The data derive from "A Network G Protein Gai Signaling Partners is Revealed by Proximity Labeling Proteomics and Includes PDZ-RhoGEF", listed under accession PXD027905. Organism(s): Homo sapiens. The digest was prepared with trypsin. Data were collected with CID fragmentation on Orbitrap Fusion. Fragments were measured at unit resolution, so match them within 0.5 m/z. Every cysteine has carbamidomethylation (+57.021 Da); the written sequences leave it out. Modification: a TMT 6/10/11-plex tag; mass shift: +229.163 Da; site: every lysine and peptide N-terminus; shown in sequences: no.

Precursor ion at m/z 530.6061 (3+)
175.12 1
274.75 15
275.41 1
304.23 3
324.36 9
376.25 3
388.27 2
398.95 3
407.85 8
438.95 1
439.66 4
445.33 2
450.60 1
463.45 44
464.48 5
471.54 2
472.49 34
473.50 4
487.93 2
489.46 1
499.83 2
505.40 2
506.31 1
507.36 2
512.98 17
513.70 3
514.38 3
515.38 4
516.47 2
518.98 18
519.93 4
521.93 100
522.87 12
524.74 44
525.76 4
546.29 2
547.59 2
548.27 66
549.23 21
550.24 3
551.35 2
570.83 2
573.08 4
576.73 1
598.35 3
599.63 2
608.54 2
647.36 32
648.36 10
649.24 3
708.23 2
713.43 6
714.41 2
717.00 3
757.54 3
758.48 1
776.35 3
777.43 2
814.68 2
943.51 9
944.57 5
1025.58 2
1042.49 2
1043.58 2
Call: GTPLDTEVPM(ox)ER
Conf.: secure
Mass error: -0.3 ppm | Intensity explained: 78% | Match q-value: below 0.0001 | Organism: Homo sapiens | Precursor neutral mass: 1588.796 Da
Fragment matches: 521.93 is b8++, 548.27 is y4, 463.45 is b7-H2O++, 524.74 is precursor-H2O+++, 472.49 is b7++, 647.36 is y5, 549.23 is y4 13C, 512.98 is b8-H2O++, 274.75 is y4++, 648.36 is y5 13C, 324.36 is y5++, 943.51 is b7, 407.85 is b6++, 713.43 is b5, 944.57 is b7 13C, 304.23 is y2, 776.35 is y6, 598.35 is b4, 1042.49 is b8, 1043.58 is b8 13C, 388.27 is b2, 714.41 is b5 13C